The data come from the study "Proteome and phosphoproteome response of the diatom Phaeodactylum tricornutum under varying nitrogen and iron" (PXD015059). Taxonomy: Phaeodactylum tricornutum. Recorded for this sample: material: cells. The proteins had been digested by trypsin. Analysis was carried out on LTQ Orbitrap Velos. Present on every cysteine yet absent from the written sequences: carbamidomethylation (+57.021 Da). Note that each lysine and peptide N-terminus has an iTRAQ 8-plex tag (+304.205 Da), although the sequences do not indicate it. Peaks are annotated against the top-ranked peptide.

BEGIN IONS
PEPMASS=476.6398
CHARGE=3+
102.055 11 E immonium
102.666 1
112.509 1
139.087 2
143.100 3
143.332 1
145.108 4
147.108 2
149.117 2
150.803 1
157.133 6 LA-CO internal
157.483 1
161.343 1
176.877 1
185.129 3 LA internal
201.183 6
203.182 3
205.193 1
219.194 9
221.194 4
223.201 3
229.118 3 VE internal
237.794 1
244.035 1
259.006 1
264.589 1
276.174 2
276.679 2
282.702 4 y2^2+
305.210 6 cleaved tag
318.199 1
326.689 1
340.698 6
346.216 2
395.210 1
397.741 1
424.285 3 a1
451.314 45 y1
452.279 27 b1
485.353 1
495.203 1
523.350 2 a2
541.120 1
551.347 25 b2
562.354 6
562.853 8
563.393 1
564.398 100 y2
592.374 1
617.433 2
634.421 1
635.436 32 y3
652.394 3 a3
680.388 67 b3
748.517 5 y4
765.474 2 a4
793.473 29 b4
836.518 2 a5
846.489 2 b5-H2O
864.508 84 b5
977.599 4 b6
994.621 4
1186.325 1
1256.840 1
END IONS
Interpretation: FVELALK
How sure: high
Next best: -
Elemental formula: C54[13C]14H114N14[15N]2O16
Calculated monoisotopic mass: 1426.9009 Da
Precursor error: -2.3 ppm
Intensity explained: 83%
Cleavages seen: 6 of 6
Protein: Aspartate aminotransferase (PTTT1_LOCUS37466, A0A8J9X9Q8)
Organism: Phaeodactylum tricornutum
Neutral mass: 1426.898 Da